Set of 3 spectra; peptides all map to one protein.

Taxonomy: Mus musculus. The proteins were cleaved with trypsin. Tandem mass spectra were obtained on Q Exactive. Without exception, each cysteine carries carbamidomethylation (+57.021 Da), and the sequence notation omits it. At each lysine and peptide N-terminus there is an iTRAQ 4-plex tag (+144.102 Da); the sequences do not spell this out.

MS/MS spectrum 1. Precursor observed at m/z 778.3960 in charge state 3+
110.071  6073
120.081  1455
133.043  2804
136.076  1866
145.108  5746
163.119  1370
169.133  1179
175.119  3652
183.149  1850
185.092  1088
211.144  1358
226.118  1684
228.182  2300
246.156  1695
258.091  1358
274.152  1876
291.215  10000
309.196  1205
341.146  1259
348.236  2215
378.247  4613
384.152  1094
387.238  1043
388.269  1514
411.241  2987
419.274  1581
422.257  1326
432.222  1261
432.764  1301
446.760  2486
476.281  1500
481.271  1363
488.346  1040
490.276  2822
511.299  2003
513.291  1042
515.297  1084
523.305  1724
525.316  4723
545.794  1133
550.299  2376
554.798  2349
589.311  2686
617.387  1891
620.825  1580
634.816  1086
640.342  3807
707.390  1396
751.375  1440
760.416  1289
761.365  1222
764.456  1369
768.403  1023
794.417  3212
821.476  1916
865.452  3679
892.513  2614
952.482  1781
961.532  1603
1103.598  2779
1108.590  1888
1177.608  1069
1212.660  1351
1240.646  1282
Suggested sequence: AKEFGASECISPQDFSK
Estimated confidence: very high, 99%
Close rivals: none found
Peak identities: 120.081 (imm F), 133.043 (imm C(cam)), 145.108 (tag ion), 185.092 (int(SP)), 226.118 (int(PQ)), 291.215 (y1), 309.196 (b3++), 341.146 (int(PQD)), 378.247 (y2), 411.241 (b5++), 446.760 (b6++), 481.271 (b7-H2O++), 488.346 (b2), 490.276 (b7++), 525.316 (y3), 545.794 (b8-H2O++), 554.798 (b8++), 617.387 (b3), 634.816 (b9++), 640.342 (y4), 751.375 (y5-NH3), 764.456 (b4), 768.403 (y5), 821.476 (b5), 865.452 (y6), 892.513 (b6), 952.482 (y7), 961.532 (b7-H2O), 1108.590 (b8)

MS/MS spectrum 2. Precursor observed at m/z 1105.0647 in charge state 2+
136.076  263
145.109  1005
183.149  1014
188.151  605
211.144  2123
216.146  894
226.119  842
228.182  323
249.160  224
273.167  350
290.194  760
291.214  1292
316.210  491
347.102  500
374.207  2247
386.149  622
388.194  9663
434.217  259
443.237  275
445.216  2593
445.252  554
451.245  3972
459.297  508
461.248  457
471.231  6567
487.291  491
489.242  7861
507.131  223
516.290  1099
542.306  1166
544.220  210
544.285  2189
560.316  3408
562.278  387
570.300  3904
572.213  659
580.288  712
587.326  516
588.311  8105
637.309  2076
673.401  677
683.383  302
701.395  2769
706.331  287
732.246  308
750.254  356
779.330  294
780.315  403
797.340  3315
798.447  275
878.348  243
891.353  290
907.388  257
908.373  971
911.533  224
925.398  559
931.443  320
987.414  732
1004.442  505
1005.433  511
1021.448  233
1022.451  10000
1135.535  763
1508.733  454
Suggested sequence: AGDTVIPLYIPQCGECK
Estimated confidence: very high, 99%
Close rivals: none found
Peak identities: 136.076 (imm Y), 145.109 (tag ion), 183.149 (int(IP-CO)), 188.151 (a1), 211.144 (int(IP)), 216.146 (b1), 226.119 (int(PQ)), 273.167 (b2), 291.214 (y1), 347.102 (int(CGE)), 374.207 (int(PLY)), 386.149 (int(PQC)), 388.194 (b3), 434.217 (y2-NH3), 451.245 (y2), 461.248 (a4), 471.231 (b4-H2O), 487.291 (int(IPLY)), 489.242 (b4), 507.131 (int(CGEC)), 560.316 (a5), 562.278 (y3-H2O), 570.300 (b5-H2O), 572.213 (int(PQCGE)), 580.288 (y3), 588.311 (b5), 637.309 (y4), 673.401 (a6), 683.383 (b6-H2O), 701.395 (b6), 732.246 (int(PQCGEC)), 779.330 (y5-H2O), 780.315 (y5-NH3), 797.340 (y5), 798.447 (b7), 907.388 (y6-H2O), 908.373 (y6-NH3), 911.533 (b8), 925.398 (y6), 1004.442 (y7-H2O), 1005.433 (y7-NH3), 1022.451 (y7), 1135.535 (y8), 1508.733 (y11)

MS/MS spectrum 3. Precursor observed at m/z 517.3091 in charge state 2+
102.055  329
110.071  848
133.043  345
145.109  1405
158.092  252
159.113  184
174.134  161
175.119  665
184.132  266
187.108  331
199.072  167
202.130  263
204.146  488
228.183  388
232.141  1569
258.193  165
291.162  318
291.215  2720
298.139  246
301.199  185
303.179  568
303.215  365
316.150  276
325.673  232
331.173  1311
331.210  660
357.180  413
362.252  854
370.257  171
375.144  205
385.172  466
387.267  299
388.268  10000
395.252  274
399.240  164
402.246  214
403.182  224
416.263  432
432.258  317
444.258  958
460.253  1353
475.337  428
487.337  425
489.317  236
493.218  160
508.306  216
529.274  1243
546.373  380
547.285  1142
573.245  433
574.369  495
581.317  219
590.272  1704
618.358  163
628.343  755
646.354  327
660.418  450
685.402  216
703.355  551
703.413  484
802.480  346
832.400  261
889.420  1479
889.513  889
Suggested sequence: SVESVPK
Estimated confidence: very high, 99%
Close rivals: none found
Peak identities: 102.055 (imm E), 145.109 (tag ion), 159.113 (int(SV-CO)), 187.108 (int(SV)), 204.146 (a1), 232.141 (b1), 291.215 (y1), 298.139 (int(VES-H2O)), 303.215 (a2), 316.150 (int(VES)), 331.210 (b2), 370.257 (y2-H2O), 388.268 (y2), 432.258 (a3), 460.253 (b3), 487.337 (y3), 508.306 (p-H2O++), 529.274 (b4-H2O), 547.285 (b4), 574.369 (y4), 618.358 (a5), 628.343 (b5-H2O), 646.354 (b5), 685.402 (y5-H2O), 703.413 (y5), 802.480 (y6)

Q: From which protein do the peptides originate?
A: Alcohol dehydrogenase class-3 (Adh5, P28474).

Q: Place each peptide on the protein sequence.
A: AGDTVIPLYIPQCGECK (85-101), AKEFGASECISPQDFSK (232-248), SVESVPK (324-330).

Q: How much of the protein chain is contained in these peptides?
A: That is 41 of 374 residues, so 11%.